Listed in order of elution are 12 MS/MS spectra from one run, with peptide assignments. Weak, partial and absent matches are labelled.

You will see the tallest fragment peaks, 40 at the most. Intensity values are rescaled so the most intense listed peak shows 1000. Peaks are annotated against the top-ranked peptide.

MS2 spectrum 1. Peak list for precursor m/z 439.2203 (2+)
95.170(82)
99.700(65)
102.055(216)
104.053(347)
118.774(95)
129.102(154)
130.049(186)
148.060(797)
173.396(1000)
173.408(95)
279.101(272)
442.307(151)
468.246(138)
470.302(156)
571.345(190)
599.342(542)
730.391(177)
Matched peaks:
y1 +E: 148.060
y2 +M: 279.101
b4: 470.302
b5 +E: 599.342
b6 +M: 730.391
y1-H2O: 130.049
a4: 442.307
a5: 571.345
imm E: 102.055
imm M: 104.053
Candidates, best first:
1) KIDIEME, 0.95
Backbone bonds with an ion: 3 of 6; From protein: NAD dependent epimerase/dehydratase family protein (FEAC_10160, A0A0D8FYD1); Protein positions: 10-16; Organism: Ferrimicrobium acidiphilum

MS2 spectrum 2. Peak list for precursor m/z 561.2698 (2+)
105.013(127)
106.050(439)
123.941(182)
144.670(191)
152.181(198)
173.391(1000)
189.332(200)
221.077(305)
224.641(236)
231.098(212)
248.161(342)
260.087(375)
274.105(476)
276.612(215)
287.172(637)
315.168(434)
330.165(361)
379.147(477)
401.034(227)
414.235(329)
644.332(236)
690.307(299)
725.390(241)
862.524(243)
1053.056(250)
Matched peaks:
y1 +S: 106.050
y2 +D: 221.077
y4 +TG: 379.147
b4: 315.168
b5 +V: 414.235
b7 +TE: 644.332
y3-H2O: 260.087
b8-H2O: 725.390
a4: 287.172
int. TGD: 274.105
int. VTE: 330.165
Candidates, best first:
1) GSGLVTEVTGDS, 0.99
Backbone bonds with an ion: 6 of 11; From protein: DNA-directed RNA polymerase subunit beta (rpoB, A0A0D8FWV3); Protein positions: 628-639; Organism: Ferrimicrobium acidiphilum

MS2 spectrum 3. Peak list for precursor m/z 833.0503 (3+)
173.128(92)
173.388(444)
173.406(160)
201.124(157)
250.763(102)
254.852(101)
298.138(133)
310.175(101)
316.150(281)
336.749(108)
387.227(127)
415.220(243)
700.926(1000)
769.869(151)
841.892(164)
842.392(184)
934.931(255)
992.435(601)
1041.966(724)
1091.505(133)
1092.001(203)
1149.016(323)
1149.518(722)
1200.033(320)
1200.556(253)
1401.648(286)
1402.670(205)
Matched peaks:
y12: 1401.648
y13^2 +H: 769.869
y15^2 +GS: 841.892
y17^2 +AD: 934.931
y18^2 +D: 992.435
y19^2 +V: 1041.966
y20^2 +V: 1091.505
y21^2 +D: 1149.016
b2 +VT: 201.124
b3 +D: 316.150
b4 +V: 415.220
b3-H2O: 298.138
a2: 173.128
a4: 387.227
y15^2 isotope: 842.392
y20^2 isotope: 1092.001
y21^2 isotope: 1149.518
Candidates, best first:
1) VTDVVDADGSHPDLTQEEADLDR, 0.90
Backbone bonds with an ion: 8 of 22; From protein: Copper-sensing transcriptional repressor CsoR (csoR, A0A0D8FYY4); Protein positions: 12-34; Organism: Ferrimicrobium acidiphilum

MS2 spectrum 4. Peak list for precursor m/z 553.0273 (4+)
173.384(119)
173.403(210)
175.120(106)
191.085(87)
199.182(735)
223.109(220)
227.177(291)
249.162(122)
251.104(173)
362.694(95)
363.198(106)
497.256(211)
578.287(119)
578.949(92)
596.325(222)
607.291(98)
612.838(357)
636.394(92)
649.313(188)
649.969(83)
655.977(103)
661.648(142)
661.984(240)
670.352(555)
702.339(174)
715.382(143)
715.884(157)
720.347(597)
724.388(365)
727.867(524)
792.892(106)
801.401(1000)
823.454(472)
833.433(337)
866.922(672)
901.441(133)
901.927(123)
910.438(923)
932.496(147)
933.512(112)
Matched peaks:
y5: 636.394
y10^2: 612.838
y11^2 +N[Deamidated]: 670.352
y12^2 +D: 727.867
y13^2 +F: 801.401
y14^2 +M: 866.922
y14^3: 578.287
y15^2 +S: 910.438
y15^3: 607.291
y16^3 +Y: 661.648
b2 +IL: 227.177
y13-NH3^2: 792.892
y15-H2O^2: 901.441
y15-NH3^2: 901.927
a2: 199.182
int. YS-CO: 223.109
int. YS: 251.104
y16^3 isotope: 661.984
Candidates, best first:
1) ILYSMFDN[Deamidated]GYRPDRPHVK, 0.90
Backbone bonds with an ion: 8 of 17; From protein: DNA topoisomerase (ATP-hydrolyzing) (gyrA, A0A0D8FTI6); Protein positions: 53-70; Organism: Ferrimicrobium acidiphilum

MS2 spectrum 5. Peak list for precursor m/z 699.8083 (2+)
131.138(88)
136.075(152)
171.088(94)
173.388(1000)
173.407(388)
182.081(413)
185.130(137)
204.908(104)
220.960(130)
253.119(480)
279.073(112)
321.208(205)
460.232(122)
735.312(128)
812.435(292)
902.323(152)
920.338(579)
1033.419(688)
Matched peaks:
y1 +Y: 182.081
y2 +A: 253.119
b9: 920.338
b10 +I: 1033.419
b9-H2O: 902.323
int. AI: 185.130
imm Y: 136.075
Candidates, best first:
1) VGGDEM[Oxidation]DEAIIAY, 0.90
Backbone bonds with an ion: 4 of 12; From protein: Cell shape-determining protein MreB (mreB1, A0A0D8FY42); Protein positions: 184-196; Organism: Ferrimicrobium acidiphilum

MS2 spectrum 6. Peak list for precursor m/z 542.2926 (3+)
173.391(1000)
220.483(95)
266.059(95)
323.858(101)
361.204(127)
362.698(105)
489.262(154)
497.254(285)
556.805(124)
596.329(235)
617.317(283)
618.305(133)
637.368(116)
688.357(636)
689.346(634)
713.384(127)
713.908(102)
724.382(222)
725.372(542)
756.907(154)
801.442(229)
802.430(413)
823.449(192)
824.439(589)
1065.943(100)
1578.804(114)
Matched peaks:
y2 +WR: 361.204
y3 +Q: 489.262
y4 +Q[Deamidated]: 618.305
y5 +A: 689.346
y6 +I: 802.430
b4: 497.254
b5 +V: 596.329
b6 +Q: 724.382
b6^2: 362.698
b7 +V: 823.449
Candidates, best first:
1) HM[Oxidation]LVVQVIAQ[Deamidated]QWR, 0.60
2) HM[Oxidation]LVVQ[Deamidated]VIAQQWR, 0.30
From protein: cytochrome-c oxidase (ctaC2, A0A0D8FR91); Protein positions: 150-162; Organism: Ferrimicrobium acidiphilum

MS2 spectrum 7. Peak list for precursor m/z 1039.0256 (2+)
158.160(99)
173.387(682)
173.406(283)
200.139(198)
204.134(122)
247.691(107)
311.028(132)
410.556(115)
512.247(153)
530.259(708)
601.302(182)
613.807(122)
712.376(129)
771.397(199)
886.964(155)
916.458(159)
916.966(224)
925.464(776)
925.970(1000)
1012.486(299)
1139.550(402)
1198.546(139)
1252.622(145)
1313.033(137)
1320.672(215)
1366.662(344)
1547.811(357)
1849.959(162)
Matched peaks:
y2 +GK: 204.134
y6: 530.259
y7 +A: 601.302
y9 +GL: 771.397
y13: 1139.550
y14 +I: 1252.622
y15 +N: 1366.662
y19^2: 925.464
b15: 1547.811
y19-H2O^2: 916.458
y19-NH3^2: 916.966
a2: 200.139
y19^2 isotope: 925.970
Candidates, best first:
1) NLPSWLNISSGHGLAPGGN[Deamidated]GK, 0.85
Backbone bonds with an ion: 8 of 20; From protein: Ycf48-like protein (hcf1364, A0A0D8FQT2); Protein positions: 578-598; Organism: Ferrimicrobium acidiphilum

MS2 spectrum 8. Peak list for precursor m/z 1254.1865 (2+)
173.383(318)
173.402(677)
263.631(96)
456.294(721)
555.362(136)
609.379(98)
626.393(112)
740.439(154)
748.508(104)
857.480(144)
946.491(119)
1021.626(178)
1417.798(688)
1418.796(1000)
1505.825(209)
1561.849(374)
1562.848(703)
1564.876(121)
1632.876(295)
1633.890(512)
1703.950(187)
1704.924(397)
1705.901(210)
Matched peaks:
y4: 456.294
y5 +V: 555.362
y6 +A: 626.393
y7 +N: 740.439
y10 +PAI: 1021.626
y14: 1417.798
y16 +GS: 1561.849
y17 +A: 1632.876
y18 +A: 1703.950
y6-NH3: 609.379
b8-H2O: 857.480
y14 isotope: 1418.796
y16 isotope: 1562.848
y17 isotope: 1633.890
Candidates, best first:
1) VLFETTLAAGSPGQNPAINAVPAIR, 0.90
Backbone bonds with an ion: 9 of 24; From protein: Membrane transport protein mmpL8 (mmpL8, A0A0D8FY34); Protein positions: 518-542; Organism: Ferrimicrobium acidiphilum

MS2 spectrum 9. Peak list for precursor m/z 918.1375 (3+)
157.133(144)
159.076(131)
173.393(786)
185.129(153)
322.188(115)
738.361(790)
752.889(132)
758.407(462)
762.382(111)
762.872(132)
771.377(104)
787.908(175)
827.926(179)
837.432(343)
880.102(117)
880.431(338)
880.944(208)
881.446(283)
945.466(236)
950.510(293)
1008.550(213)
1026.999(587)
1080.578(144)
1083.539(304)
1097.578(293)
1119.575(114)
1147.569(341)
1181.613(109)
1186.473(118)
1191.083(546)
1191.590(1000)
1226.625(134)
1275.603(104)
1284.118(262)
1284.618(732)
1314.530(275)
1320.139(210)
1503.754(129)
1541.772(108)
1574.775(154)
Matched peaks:
y2 +FR: 322.188
y6: 738.361
y7 +V: 837.432
y8 +I: 950.510
y9 +F: 1097.578
b11: 1080.578
b12 +T: 1181.613
b16: 1541.772
b16^2: 771.377
b17^2 +L: 827.926
b16-H2O^2: 762.382
Candidates, best first:
1) TLETISHGGALTGSSELFIVPGFDFR with an M+1 precursor, 0.90
Backbone bonds with an ion: 8 of 25; From protein: S-adenosylmethionine:tRNA ribosyltransferase-isomerase (queA, A0A0D8FXP3); Protein positions: 257-282; Organism: Ferrimicrobium acidiphilum

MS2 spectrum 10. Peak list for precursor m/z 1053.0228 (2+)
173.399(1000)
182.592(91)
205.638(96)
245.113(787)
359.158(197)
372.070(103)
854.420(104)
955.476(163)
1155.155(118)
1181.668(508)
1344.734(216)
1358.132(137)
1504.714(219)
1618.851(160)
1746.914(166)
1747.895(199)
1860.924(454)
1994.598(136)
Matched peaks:
y2 +PE: 245.113
y3 +N: 359.158
b11: 1181.668
b12 +Y: 1344.734
b15 +C[Carbamidomethyl]IE: 1746.914
b16 +N: 1860.924
Candidates, best first:
1) AAINYLTAHLIYC[Carbamidomethyl]IENPE, 0.60

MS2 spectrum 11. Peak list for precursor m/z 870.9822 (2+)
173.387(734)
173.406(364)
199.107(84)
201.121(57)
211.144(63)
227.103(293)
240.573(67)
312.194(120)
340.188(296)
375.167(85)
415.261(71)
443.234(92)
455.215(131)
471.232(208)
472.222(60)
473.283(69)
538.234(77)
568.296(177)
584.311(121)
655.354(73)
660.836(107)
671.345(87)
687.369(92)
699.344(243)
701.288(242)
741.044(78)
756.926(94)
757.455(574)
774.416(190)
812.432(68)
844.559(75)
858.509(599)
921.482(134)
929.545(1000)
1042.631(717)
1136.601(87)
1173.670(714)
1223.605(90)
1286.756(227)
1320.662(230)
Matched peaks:
y7: 757.455
y8 +T: 858.509
y9 +A: 929.545
y10 +I: 1042.631
y11 +M: 1173.670
y12 +L: 1286.756
y14^2 +PE: 756.926
b4: 455.215
b5 +L: 568.296
b6 +M: 699.344
b7 +I: 812.432
a2: 201.121
a6: 671.345
int. TP: 199.107
int. LP: 211.144
int. PE: 227.103
int. LPE: 340.188
int. PELM: 471.232
int. PELMI: 584.311
int. PELMIA: 655.354
Candidates, best first:
1) N[Deamidated]LPELMIATPASLLTR, 0.90
Backbone bonds with an ion: 7 of 15; From protein: Large ribosomal subunit protein uL4 (rplD, A0A0D8FWT1); Protein positions: 170-185; Organism: Ferrimicrobium acidiphilum

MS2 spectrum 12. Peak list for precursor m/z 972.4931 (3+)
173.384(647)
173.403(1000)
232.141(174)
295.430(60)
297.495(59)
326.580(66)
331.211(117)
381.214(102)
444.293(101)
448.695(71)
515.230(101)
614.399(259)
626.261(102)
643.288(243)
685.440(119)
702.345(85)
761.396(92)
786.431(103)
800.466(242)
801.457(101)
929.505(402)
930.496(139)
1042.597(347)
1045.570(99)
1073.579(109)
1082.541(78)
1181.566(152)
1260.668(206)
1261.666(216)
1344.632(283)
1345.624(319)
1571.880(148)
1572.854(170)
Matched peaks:
y2 +GR: 232.141
y3 +V: 331.211
y4 +I: 444.293
y6 +GL: 614.399
y7 +A: 685.440
y8 +D: 800.466
y9 +E: 929.505
y10 +L: 1042.597
y12 +SM: 1260.668
y15^2 +PTL: 786.431
b5: 515.230
b6 +Q: 643.288
b12: 1181.566
b13 +Y: 1344.632
b6-NH3: 626.261
y12 isotope: 1261.666
b13 isotope: 1345.624
Candidates, best first:
1) N[Deamidated]GGVWQPSPGSIYPTLSMLEDAGLIVGR, 0.80

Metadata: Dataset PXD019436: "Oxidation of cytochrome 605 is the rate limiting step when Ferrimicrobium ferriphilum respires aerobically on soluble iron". organism=Ferrimicrobium acidiphilum DSM 19497. Sample conditions: run type: fraction series; strain: DSM 19497; material: cells; fraction: basic reverse phase fraction 03. For digestion, trypsin was used. Instrument: Orbitrap Fusion (fragmentation by HCD).